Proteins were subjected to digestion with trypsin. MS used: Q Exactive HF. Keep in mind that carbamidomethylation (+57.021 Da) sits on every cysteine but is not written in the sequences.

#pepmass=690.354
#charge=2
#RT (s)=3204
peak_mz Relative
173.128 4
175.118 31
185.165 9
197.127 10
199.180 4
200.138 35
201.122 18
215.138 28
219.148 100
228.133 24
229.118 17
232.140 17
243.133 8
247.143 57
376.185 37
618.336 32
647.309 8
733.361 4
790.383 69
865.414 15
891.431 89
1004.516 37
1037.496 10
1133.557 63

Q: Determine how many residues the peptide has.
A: Its length is 13 residues.

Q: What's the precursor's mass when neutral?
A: Using (m/z − 1.00728) × 2, the mass is 1378.693 Da.

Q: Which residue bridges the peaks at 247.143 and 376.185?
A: Gap 129.042: glutamate (E), residue mass 129.043.

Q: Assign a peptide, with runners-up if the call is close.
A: FVELTGDMAAIGR - near certain, 99%

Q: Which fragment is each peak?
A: a2 = 219.148, y9 = 891.431, y8 = 790.383, y11 = 1133.557, b2 = 247.143, b3 = 376.185, y10 = 1004.516, y6 = 618.336, y1 = 175.118, LT internal = 215.138, VE-CO internal = 201.122, VE internal = 229.118, y2 = 232.140, LT-H2O internal = 197.127, EL internal = 243.133, y7 = 733.361

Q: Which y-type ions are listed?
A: y1, y2, y6, y7, y8, y9, y10 and y11.

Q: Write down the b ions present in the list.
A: b2 and b3.

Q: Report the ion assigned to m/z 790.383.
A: What appears at m/z 790.383 is y8, namely the last 8 residues (GDMAAIGR), charge 1+.

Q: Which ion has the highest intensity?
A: The ion at m/z 219.148 is a2, corresponding to the first 2 residues (FV), charge 1+, minus CO.